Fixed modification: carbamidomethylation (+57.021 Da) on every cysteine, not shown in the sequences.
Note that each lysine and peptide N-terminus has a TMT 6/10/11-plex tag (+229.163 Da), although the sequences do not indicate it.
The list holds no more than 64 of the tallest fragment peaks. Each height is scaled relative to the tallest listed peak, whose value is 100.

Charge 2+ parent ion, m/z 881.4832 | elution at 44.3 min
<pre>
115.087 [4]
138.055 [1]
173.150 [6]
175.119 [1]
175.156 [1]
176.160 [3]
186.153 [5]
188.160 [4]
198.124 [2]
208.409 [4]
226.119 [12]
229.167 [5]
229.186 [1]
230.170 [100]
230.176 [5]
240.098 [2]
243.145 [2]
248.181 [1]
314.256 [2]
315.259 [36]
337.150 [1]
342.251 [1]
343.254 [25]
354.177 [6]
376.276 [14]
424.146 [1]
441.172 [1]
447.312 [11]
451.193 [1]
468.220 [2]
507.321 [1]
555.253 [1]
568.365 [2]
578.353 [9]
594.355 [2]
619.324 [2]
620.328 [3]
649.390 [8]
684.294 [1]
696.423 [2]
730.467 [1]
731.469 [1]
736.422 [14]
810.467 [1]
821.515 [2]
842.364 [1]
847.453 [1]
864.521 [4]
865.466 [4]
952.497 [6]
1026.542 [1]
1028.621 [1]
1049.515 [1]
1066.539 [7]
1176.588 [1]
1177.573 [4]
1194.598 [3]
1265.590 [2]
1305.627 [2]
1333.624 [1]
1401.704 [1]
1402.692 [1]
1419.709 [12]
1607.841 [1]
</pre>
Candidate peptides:
1) IPQQNSESAMAK: 0.99
PTMs: only the fixed ones; Calculated mass: 1760.9497 Da; Mass error: +1.2 ppm; Bonds covered: 10 of 11; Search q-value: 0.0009; Protein: Polyadenylate-binding protein-interacting protein 1 (PAIP1, Q9H074); Position in protein: 104-115; Protein's organism: Homo sapiens; Measured neutral mass: 1760.952 Da; Order taken from the database: P2-Q3
Assigned peaks:
- internal PQ-CO, 198.124
- internal PQ, 226.119
- tag ion, 230.170
- a1, 315.259
- b1, 343.254
- internal PQQ, 354.177
- y1, 376.276
- y2, 447.312
- internal PQQN, 468.220
- internal PQQNS, 555.253
- b3, 568.365
- y3, 578.353
- y4, 649.390
- internal PQQNSE, 684.294
- b4, 696.423
- y5, 736.422
- b5, 810.467
- y6-H2O, 847.453
- y6, 865.466
- y7, 952.497
- b7, 1026.542
- y8-NH3, 1049.515
- y8, 1066.539
- y9-H2O, 1176.588
- y9-NH3, 1177.573
- y9, 1194.598
- y10-NH3, 1305.627
- y11-H2O, 1401.704
- y11-NH3, 1402.692
- y11, 1419.709

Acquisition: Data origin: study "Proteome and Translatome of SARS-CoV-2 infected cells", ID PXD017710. Source organism: Homo sapiens. Experimental condition: run type: fraction series; material: cells; fraction: 5. The protease here was trypsin. How were the spectra acquired? On Q Exactive HF, using HCD.